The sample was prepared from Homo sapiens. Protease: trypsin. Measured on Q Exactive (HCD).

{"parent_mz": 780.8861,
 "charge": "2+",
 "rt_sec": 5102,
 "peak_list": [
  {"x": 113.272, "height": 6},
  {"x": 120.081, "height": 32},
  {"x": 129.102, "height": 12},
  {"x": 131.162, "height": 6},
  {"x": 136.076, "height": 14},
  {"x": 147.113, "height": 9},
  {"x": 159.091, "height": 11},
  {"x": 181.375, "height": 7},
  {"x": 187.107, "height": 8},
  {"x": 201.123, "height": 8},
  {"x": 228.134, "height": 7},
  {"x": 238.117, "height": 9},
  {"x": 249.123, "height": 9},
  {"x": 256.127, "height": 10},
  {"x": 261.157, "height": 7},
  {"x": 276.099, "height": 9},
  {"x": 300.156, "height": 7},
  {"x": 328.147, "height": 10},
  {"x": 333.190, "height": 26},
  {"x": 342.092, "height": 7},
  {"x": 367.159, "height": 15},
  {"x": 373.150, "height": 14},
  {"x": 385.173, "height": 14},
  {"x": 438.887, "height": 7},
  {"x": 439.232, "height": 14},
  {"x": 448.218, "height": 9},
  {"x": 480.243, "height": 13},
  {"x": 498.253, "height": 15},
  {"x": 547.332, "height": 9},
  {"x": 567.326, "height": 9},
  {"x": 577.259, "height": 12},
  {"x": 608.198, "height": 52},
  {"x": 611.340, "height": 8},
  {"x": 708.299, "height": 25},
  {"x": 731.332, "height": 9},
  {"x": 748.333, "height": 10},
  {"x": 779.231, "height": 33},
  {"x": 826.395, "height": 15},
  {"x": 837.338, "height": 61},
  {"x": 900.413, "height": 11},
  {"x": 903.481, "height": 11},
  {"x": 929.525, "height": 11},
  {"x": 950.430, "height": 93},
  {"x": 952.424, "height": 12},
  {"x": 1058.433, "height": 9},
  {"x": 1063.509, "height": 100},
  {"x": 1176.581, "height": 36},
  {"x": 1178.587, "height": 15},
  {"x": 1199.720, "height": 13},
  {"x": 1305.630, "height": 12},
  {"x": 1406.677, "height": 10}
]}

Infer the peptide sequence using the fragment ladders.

For precursor m/z 780.8861 and charge 2+: neutral mass 1559.758 Da.

The y ladder begins at 19.018 (water plus a proton) and is read from the C-terminus:
y1 147.113: +128.095 = K
y2 333.190: +186.077 = W
y3 448.218: +115.028 = D
y4 577.259: +129.041 = E
y5 708.299: +131.040 = M
y6 837.338: +129.039 = E
y7 950.430: +113.092 = L/I
y8 1063.509: +113.079 = L/I
y9 1176.581: +113.072 = L/I
y10 1305.630: +129.049 = E
y11 1406.677: +101.047 = T
MH+ minus the last y ion: 154.09 = a gap consistent with G + P

The b ladder begins at 1.007 (a proton) and is read from the N-terminus:
b 256.127: +255.120 = a gap of unknown composition
b 385.173: +129.046 = E
b 498.253: +113.080 = L/I
b 611.340: +113.087 = L/I

Combined: <154.09>TELLLEMEDWK. These steps give only the mass of each gap. L is written for L/I.

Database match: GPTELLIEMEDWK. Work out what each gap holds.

GP weighs 154.074, for the gap of 154.09.
The peptide's calculated mass is 1559.754 Da.

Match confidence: high
Peak identities:
129.102,y1-H2O
147.113,y1
159.091,imm W
228.134,a3
238.117,b3-H2O
256.127,b3
328.147,internal PTE
333.190,y2
367.159,b4-H2O
385.173,b4
448.218,y3
480.243,b5-H2O
498.253,b5
577.259,y4
611.340,b6
708.299,y5
837.338,y6
950.430,y7
1063.509,y8
1176.581,y9
1305.630,y10
1406.677,y11